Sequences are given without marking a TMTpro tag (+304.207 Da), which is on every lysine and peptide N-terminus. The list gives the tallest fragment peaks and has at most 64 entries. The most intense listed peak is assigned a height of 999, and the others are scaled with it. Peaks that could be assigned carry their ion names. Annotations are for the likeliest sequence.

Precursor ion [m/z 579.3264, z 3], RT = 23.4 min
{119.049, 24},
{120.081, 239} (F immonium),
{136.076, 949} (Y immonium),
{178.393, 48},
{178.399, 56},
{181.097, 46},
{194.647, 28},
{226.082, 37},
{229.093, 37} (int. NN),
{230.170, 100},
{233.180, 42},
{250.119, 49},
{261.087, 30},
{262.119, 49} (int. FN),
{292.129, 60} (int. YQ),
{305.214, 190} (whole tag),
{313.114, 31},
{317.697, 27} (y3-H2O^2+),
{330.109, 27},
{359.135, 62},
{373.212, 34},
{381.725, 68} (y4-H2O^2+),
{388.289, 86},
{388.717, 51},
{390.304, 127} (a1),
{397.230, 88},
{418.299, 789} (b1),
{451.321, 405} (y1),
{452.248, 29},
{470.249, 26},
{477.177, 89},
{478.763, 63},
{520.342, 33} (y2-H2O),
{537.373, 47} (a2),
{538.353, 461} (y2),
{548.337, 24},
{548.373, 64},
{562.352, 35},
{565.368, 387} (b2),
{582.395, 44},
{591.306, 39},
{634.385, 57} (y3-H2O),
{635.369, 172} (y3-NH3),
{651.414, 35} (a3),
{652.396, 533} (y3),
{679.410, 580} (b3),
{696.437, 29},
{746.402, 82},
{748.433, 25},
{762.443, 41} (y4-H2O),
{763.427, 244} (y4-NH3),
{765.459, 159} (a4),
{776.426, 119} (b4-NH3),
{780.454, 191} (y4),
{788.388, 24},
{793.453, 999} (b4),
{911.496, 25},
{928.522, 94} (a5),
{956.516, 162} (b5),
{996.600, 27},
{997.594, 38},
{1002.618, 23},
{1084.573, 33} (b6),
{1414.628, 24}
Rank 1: LFNNYQNSK (firm)
PTMs: only the fixed ones | Mass error: +1.4 ppm | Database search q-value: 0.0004 | From protein: SAGA complex/transcription factor TFIID complex subunit TAF12 (TAF12, Q03761) | Location: 213-221 | Species: Saccharomyces cerevisiae | Observed mass: 1734.957 Da | Residues the ladder does not order: none

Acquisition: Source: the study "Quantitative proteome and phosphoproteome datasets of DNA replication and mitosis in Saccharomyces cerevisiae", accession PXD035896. This sample is of Saccharomyces cerevisiae origin. Sample conditions: strain: W303; material: cells; genotype: wild type; medium: YEPD (yeast extract, peptone, glucose); method: TMT isobaric labelling. The sample was digested using trypsin. Which fragmentation method? HCD.